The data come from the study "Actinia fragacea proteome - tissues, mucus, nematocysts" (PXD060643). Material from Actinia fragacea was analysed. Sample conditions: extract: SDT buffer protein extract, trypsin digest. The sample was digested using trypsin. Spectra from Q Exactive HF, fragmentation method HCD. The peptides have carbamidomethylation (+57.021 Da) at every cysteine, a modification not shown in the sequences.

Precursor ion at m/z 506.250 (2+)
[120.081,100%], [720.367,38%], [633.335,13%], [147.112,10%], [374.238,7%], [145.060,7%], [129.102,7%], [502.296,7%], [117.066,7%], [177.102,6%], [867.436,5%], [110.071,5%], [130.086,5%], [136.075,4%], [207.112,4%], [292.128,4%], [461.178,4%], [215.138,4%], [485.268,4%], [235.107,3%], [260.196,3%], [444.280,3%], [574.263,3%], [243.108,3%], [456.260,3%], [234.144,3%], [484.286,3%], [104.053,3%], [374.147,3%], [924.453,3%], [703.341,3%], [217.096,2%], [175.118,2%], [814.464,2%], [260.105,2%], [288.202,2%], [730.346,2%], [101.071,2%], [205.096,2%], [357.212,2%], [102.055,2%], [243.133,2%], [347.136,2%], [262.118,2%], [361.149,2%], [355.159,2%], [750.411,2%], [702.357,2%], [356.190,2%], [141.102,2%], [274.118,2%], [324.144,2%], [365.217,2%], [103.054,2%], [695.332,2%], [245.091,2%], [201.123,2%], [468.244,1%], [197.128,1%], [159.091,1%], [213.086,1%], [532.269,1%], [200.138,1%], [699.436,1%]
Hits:
#1 SGFSMQNLK: high, 99%
Intensity explained: 81%
Backbone bonds with an ion: 8 of 8
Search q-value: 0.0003
Protein match: Chymotrypsinogen B-like (LOC116305519, A0A6P8IZF8)
Fragment assignments:
120.081  imm. F
720.367  y6
633.335  y5
147.112  y1
374.238  y3
145.060  b2
129.102  y1-H2O
502.296  y4
117.066  a2
177.102  internal GF-CO
867.436  y7
130.086  y1-NH3
207.112  internal FS-CO
292.128  b3
461.178  internal SMQN
485.268  y4-NH3
235.107  internal FS
260.196  y2
243.108  internal QN
484.286  y4-H2O
104.053  imm. M
374.147  internal MQN
924.453  y8
703.341  y6-NH3
217.096  internal FS-H2O
260.105  internal MQ
101.071  imm. Q
205.096  internal GF
357.212  y3-NH3
347.136  internal SMQ
361.149  b4-H2O
702.357  y6-H2O
356.190  internal QNL
274.118  b3-H2O